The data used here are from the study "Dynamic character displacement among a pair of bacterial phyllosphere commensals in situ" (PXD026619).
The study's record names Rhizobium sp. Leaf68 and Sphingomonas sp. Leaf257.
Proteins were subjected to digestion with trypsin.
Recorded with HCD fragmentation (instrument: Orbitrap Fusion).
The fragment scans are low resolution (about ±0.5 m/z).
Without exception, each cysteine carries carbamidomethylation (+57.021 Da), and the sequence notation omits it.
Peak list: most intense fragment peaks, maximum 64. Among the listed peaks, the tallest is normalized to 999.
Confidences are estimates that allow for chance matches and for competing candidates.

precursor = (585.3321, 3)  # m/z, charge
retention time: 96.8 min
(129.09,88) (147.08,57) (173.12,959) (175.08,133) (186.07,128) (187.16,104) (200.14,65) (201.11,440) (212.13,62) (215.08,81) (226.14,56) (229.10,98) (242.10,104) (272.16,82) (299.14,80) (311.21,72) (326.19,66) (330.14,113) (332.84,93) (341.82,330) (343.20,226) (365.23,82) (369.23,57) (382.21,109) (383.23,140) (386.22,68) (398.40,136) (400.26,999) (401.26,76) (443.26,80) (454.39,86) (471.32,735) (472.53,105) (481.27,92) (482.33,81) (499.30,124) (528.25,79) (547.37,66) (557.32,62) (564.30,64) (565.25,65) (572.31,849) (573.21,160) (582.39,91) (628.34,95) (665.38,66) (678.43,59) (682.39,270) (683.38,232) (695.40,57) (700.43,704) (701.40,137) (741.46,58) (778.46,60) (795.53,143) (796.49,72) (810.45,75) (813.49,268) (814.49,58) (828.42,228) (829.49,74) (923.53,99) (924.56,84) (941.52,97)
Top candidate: TVANLTLDILQTAGPAR (99%)
Mods: none | Calculated monoisotopic mass: 1752.9734 Da | Precursor error: +0.6 ppm | Bond coverage: 12 of 16 | Neutral mass: 1752.974 Da | Order not shown by the fragments: T1-V2, T6-D8, P15-A16
Fragment assignments:
- 400.26: y4
- 173.12: a2
- 572.31: y6
- 471.32: y5
- 700.43: y7
- 201.11: b2
- 682.39: y7-H2O
- 813.49: y8
- 828.42: b8
- 343.20: y3
- 573.21: y6 isotope
- 383.23: y4-NH3
- 701.40: y7 isotope
- 398.40: y8-H2O++
- 175.08: y1
- 499.30: b5
- 382.21: y4-H2O
- 923.53: b9-H2O
- 229.10: y2-NH3
- 941.52: b9
- 628.34: y12++
- 481.27: b5-H2O
- 582.39: b6-H2O
- 272.16: b3
- 401.26: y4 isotope
- 810.45: b8-H2O
- 829.49: b8 isotope
- 386.22: b4
- 326.19: y3-NH3
- 814.49: y8 isotope
- 369.23: b4-NH3
- 695.40: b7-H2O